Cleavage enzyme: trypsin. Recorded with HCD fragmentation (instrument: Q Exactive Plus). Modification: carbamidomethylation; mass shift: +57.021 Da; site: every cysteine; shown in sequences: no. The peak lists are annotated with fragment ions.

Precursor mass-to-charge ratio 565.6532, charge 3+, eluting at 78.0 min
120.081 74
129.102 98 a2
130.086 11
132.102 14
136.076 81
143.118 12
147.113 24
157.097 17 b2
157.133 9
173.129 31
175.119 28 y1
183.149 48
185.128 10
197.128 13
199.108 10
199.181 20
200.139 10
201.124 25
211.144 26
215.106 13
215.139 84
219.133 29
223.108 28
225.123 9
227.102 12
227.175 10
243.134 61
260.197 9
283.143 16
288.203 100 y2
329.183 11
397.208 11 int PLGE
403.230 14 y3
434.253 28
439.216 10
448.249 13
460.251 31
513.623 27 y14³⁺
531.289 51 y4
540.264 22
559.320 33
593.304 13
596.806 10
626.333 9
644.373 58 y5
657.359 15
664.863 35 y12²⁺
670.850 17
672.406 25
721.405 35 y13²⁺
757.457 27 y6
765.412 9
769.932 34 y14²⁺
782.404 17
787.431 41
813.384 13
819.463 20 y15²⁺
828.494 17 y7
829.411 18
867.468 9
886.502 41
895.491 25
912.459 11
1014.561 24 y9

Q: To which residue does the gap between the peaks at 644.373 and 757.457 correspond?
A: Measured gap 113.084 versus residue mass 113.084: a match to leucine or isoleucine (L/I).

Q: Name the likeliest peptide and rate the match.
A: GVPLGEKGEALLQDLR - 0.99